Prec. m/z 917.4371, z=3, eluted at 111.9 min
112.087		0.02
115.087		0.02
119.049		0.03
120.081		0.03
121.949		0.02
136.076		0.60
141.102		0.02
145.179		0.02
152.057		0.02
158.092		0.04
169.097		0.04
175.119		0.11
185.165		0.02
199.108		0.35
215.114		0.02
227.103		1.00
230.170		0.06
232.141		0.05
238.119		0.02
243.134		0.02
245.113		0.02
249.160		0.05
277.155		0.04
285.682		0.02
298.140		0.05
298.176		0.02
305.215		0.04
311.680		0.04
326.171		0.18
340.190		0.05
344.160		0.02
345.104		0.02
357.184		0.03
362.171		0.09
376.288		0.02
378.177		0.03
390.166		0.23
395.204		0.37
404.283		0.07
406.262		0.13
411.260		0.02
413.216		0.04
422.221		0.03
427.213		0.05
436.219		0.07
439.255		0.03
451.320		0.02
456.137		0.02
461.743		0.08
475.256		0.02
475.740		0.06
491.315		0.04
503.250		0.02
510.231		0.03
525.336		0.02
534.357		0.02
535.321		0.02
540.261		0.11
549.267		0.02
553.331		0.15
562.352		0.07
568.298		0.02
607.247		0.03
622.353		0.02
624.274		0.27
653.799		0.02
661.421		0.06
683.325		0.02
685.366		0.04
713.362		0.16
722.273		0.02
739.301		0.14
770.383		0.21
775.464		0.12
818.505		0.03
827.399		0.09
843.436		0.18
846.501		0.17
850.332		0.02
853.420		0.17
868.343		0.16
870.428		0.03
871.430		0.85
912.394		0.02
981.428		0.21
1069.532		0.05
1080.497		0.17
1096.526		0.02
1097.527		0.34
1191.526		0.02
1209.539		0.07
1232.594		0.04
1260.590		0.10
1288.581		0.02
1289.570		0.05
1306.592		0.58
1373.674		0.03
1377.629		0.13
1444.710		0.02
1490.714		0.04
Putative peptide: [TMTpro]-TFC[Carbamidomethyl]GTPEYLAPEVLEDNDYGR (prob. 99%)
Modifications: a TMTpro tag on the N-terminus and carbamidomethylation on C3
Elemental formula: C115[13C]7H181N27[15N]2O41S
Calculated monoisotopic mass: 2749.2866 Da
Precursor error: +1.0 ppm
Bond coverage: 19 of 20
Assignments:
175.12 y1
232.14 y2
395.20 y3
510.23 y4
624.27 y5
739.30 y6
868.34 y7
981.43 y8
1080.50 y9
1209.54 y10
1306.59 y11
653.80 y11++
1377.63 y12
1490.71 y13
827.40 y14++
406.26 b1
553.33 b2
713.36 b3
770.38 b4
871.43 b5
1097.53 b7
1260.59 b8
1373.67 b9
1444.71 b10
158.09 y1-NH3
215.11 y2-NH3
378.18 y3-NH3
607.25 y5-NH3
722.27 y6-NH3
850.33 y7-H2O
1191.53 y10-H2O
1288.58 y11-H2O
1289.57 y11-NH3
535.32 b2-H2O
853.42 b5-H2O
525.34 a2
685.37 a3
843.44 a5
1069.53 a7
1232.59 a8
141.10 internal AP-CO
169.10 internal AP
199.11 internal TP
227.10 internal PE
243.13 internal LE
249.16 internal YL-CO
277.16 internal YL
298.14 internal APE
326.17 internal PEV
345.10 internal DND
390.17 internal PEY
439.26 internal PEVL
503.25 internal PEYL
568.30 internal PEVLE
683.33 internal PEVLED
112.09 immonium R-NH3
120.08 immonium F
136.08 immonium Y
305.22 intact tag

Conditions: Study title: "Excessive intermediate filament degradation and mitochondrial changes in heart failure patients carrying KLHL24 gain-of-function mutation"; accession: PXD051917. Sample: Homo sapiens. Digestion: trypsin. Measured on Orbitrap Exploris 480 (HCD).